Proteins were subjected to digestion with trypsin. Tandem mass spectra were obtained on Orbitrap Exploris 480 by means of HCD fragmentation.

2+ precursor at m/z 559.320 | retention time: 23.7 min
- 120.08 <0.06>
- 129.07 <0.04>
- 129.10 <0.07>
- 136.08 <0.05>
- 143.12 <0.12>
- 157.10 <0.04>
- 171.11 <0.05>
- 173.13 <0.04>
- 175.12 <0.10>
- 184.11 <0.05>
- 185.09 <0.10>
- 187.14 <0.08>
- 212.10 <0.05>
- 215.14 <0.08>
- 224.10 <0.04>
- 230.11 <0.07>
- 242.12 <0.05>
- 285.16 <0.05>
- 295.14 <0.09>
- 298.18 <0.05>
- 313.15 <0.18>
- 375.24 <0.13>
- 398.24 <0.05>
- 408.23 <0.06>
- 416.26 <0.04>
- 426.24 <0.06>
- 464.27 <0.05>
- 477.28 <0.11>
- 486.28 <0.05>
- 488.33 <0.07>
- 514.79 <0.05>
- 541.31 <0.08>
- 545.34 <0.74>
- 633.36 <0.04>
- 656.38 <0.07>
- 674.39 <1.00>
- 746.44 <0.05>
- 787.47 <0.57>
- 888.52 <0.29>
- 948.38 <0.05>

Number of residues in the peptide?
11 amino acid residues.

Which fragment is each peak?
y1 +R at 175.12, y3 +TV at 375.24, y4 +I at 488.33, y5 +G at 545.34, y6 +E at 674.39, y7 +L at 787.47, y8 +T at 888.52, b2 +AG at 129.07, b3 +T at 230.11, y6-H2O at 656.38, y9-H2O^2 at 486.28, y10-H2O^2 at 514.79, b3-H2O at 212.10, b4-H2O at 313.15, b5-H2O at 426.24, int. GI-CO at 143.12, int. GI at 171.11, int. TL-CO at 187.14, int. TL at 215.14

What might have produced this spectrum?
AGTTLEGITVR (confidence 99%)

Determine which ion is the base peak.
m/z 674.39 is assigned as y6, that is, the last 6 residues (EGITVR), charge 1+.

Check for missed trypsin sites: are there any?
No missed sites.

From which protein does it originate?
Methyltransferase type 11 domain-containing protein (C3Y92_20295, A0A4P6HSC7, Solidesulfovibrio carbinolicus), residues 375 to 385.

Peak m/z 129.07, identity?
Peak at m/z 129.07, assigned b2: the first 2 residues (AG), charge 1+.